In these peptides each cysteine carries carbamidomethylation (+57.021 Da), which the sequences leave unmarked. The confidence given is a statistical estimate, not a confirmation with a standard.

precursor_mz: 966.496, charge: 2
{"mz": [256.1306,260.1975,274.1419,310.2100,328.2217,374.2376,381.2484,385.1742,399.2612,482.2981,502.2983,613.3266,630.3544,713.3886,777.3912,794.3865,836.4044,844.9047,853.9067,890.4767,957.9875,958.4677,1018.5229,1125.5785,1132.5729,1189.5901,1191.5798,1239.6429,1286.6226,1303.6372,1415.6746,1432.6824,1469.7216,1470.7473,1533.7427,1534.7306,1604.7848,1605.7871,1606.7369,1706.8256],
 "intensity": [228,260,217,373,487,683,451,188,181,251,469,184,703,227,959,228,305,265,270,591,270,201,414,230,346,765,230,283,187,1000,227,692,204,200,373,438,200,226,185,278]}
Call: LITATENGNQLM(ox)QQNIK (99%)
Elemental formula: C80H138N24O29S | Calculated mass: 1930.9782 Da | Matched intensity: 81% | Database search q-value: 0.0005 | Source protein: Mechanosensitive channel MscK (mscK, P77338) | Position in protein: 301-317 | Taxon: Escherichia coli | Order taken from the database: L1-T3, I16-K17
Marked peaks: int TAT-H2O = 256.1306; y2 = 260.1975; int TAT = 274.1419; b3-H2O = 310.2100; b3 = 328.2217; y3 = 374.2376; b4-H2O = 381.2484; b4 = 399.2612; b5-H2O = 482.2981; y4 = 502.2983; y5-NH3 = 613.3266; y5 = 630.3544; y6-CH4SO = 713.3886; y6 = 777.3912; y14-NH3(2+) = 794.3865; y15-NH3(2+) = 844.9047; y7 = 890.4767; precursor-NH3(2+) = 957.9875; y8 = 1018.5229; y9 = 1132.5729; y10 = 1189.5901; y11-CH4SO = 1239.6429; y11-NH3 = 1286.6226; y11 = 1303.6372; y12-NH3 = 1415.6746; y12 = 1432.6824; y13 = 1533.7427; y14 = 1604.7848; y14 M+1 = 1605.7871

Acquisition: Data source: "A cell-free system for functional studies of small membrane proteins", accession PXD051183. Sample origin: Escherichia coli. Sample conditions: extract: anti-FLAG magnetic bead pull-down. For digestion, trypsin was used. The instrument in this experiment was Orbitrap Exploris 480.